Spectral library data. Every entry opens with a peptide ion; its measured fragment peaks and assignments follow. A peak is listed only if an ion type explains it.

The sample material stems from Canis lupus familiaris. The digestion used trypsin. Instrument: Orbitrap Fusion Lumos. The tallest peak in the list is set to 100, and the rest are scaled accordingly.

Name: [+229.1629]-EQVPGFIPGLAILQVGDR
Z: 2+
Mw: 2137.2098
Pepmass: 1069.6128
|mass/charge|I(rel)|label|
|---|---|---|
|155.082|4|internal PG|
|175.119|15|y1|
|230.170|18|whole tag|
|242.151|4|internal LQ|
|268.166|6|internal IPG|
|302.150|11|internal PGF|
|331.218|7|a1|
|339.203|14|internal PGLA|
|359.213|47|b1|
|415.233|4|internal PGFI|
|452.286|7|internal PGLAI|
|459.277|19|a2|
|487.272|100|b2|
|558.346|38|a3|
|565.371|4|internal PGLAIL|
|586.340|44|b3|
|687.379|4|y6|
|740.415|5|b5|
|859.489|5|a6|
|887.482|16|b6|
|1000.567|15|b7|
|1138.658|31|y11|
|1251.748|5|y12|
|1455.833|4|y14|
|1552.889|36|y15|
|1651.961|3|y16|
END
Estimated confidence: confident

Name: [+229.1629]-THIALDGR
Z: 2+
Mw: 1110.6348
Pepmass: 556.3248
|mass/charge|I(rel)|label|
|---|---|---|
|110.071|9|immonium H|
|158.093|7|y1-NH3|
|175.119|13|y1|
|215.115|7|y2-NH3|
|230.171|25|whole tag|
|232.141|100|y2|
|251.151|7|internal HI|
|303.223|8|a1|
|326.703|10|b4 2+|
|331.219|16|b1|
|440.283|8|a2|
|450.266|4|b2-H2O|
|468.278|41|b2|
|531.290|12|y5|
|547.317|4|p-H2O 2+|
|553.366|9|a3|
|581.362|18|b3|
|644.375|9|y6|
|652.399|19|b4|
|765.486|8|b5|
|781.433|14|y7|
|880.510|31|b6|
END
Estimated confidence: confident